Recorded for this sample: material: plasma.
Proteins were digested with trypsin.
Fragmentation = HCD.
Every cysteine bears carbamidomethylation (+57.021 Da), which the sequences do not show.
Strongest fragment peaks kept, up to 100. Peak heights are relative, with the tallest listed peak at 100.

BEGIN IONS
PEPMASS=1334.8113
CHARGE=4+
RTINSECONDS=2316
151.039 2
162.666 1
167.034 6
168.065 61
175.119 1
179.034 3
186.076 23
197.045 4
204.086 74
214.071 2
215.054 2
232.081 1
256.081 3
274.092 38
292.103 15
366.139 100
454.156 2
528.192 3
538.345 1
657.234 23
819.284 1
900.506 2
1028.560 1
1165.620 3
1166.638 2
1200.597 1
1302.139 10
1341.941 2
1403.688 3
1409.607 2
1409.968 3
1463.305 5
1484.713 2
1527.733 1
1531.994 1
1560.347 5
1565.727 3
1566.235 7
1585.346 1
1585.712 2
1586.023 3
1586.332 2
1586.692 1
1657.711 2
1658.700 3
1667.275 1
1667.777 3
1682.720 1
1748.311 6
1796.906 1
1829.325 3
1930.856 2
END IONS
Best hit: FN[Glycan:HexNAc6Hex7NeuAc2]LTETSEAEIHQSFQHLLR isolated at M+1
P(correct): 0.90
Elemental formula: C218H344N38O115
Matched intensity: 83%
Bond coverage: 5 of 19
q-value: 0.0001
Observed mass: 5335.216 Da (M+1 peak)
Order taken from the database: F1-I11, S14-Q16, H17-L19
Annotation: 168.065 (oxonium HexNAc-2H2O) | 175.119 (y1) | 186.076 (oxonium HexNAc-H2O) | 204.086 (oxonium HexNAc) | 274.092 (oxonium NeuAc-H2O) | 292.103 (oxonium NeuAc) | 366.139 (oxonium HexHexNAc) | 528.192 (oxonium Hex2HexNAc) | 538.345 (y4) | 657.234 (oxonium HexHexNAcNeuAc) | 900.506 (y7) | 1028.560 (y8) | 1165.620 (y9) | 1200.597 (Y0++) | 1302.139 (Y1++) | 1403.688 (Y2++) | 1484.713 (Y3++) | 1565.727 (Y4++) | 1566.235 (Y4++ isotope)